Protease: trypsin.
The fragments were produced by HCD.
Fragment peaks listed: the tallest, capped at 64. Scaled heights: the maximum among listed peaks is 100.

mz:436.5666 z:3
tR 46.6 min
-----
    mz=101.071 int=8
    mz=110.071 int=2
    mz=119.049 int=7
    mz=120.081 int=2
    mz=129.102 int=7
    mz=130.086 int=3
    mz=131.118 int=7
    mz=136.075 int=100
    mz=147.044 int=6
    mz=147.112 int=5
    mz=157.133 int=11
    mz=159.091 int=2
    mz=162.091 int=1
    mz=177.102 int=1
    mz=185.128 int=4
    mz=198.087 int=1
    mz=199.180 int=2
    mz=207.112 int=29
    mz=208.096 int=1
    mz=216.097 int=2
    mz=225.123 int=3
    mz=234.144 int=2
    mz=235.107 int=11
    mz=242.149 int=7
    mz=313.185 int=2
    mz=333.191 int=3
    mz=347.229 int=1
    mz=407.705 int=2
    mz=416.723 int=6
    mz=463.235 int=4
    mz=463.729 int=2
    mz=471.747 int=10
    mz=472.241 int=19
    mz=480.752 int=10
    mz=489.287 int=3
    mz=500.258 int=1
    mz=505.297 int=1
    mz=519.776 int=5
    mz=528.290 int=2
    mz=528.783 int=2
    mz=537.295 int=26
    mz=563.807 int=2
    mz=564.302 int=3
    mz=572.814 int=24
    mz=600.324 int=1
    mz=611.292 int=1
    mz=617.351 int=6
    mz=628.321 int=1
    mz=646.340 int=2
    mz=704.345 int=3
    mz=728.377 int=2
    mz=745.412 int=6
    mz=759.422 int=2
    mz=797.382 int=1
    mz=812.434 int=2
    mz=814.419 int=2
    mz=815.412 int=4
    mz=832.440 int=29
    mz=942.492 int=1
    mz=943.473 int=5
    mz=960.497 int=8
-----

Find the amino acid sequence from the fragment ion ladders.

For the precursor at m/z 436.5666 in charge state 3+, the neutral mass is 1306.678 Da.

For the y series, read from the C-terminus and start from water plus a proton (19.018):
y1 147.112: +128.094 = K
y2 333.191: +186.079 = W
y3 489.287: +156.096 = R
y4 617.351: +128.064 = Q
y5 745.412: +128.061 = Q
y6 832.440: +87.028 = S
y7 960.497: +128.057 = Q
Difference between MH+ and the last y ion: 347.19 = a gap, not read here

That gives {347.19}QSQQRWK; these steps do not settle the rest.

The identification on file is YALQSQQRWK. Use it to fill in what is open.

- YAL: calculated 347.185, observed 347.19
Its calculated mass is 1306.678 Da, and the precursor gives 1306.678.

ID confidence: 99%
Assigned peaks: 147.11 = y1, 333.19 = y2, 489.29 = y3, 617.35 = y4, 745.41 = y5, 832.44 = y6, 416.72 = y6²⁺, 960.50 = y7, 480.75 = y7²⁺, 537.30 = y8²⁺, 572.81 = y9²⁺, 235.11 = b2, 129.10 = y1-H2O, 130.09 = y1-NH3, 600.32 = y4-NH3, 728.38 = y5-NH3, 815.41 = y6-NH3, 942.49 = y7-H2O, 943.47 = y7-NH3, 471.75 = y7-H2O²⁺, 472.24 = y7-NH3²⁺, 528.29 = y8-H2O²⁺, 528.78 = y8-NH3²⁺, 563.81 = y9-H2O²⁺, 564.30 = y9-NH3²⁺, 207.11 = a2, 157.13 = AL-CO internal, 185.13 = AL internal, 198.09 = QS-H2O internal, 216.10 = QS internal, 242.15 = LQ internal, 313.19 = ALQ internal, 500.26 = SQQR internal, 101.07 = immonium Q, 136.08 = immonium Y, 159.09 = immonium W